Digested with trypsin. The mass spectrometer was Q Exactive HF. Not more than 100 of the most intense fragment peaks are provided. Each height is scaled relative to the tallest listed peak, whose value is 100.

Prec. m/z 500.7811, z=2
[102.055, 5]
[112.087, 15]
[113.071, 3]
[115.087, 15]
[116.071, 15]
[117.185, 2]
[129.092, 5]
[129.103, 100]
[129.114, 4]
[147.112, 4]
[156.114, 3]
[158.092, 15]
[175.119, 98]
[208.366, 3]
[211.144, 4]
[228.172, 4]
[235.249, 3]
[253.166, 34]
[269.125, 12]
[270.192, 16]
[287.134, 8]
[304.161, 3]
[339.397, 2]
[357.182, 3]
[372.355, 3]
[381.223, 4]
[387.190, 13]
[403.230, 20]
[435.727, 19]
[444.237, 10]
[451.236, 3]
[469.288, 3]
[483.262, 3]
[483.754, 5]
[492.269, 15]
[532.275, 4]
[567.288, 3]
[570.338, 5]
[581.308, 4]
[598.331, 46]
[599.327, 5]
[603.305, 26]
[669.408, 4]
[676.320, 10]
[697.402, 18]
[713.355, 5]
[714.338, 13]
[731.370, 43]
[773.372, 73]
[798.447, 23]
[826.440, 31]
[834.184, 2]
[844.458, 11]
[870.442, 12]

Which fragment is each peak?
175.119 = y1 +R, 304.161 = y2 +E, 403.230 = y3 +V, 532.275 = y4 +E, 603.305 = y5 +A, 731.370 = y6 +Q, 444.237 = y7^2+ +R, 270.192 = b2 +LR, 469.288 = b4 +QA, 598.331 = b5 +E, 697.402 = b6 +V, 826.440 = b7 +E, 158.092 = y1-NH3, 287.134 = y2-NH3, 713.355 = y6-H2O, 714.338 = y6-NH3, 357.182 = y6-H2O^2+, 870.442 = y7-NH3, 435.727 = y7-NH3^2+, 253.166 = b2-NH3, 381.223 = b3-NH3, 581.308 = b5-NH3, 570.338 = a5, 669.408 = a6, 798.447 = a7, 492.269 = precursor-NH3^2+, 102.055 = imm E, 112.087 = imm R-NH3, 129.114 = imm R

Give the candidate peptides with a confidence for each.
LRQAEVER (prob. 99%)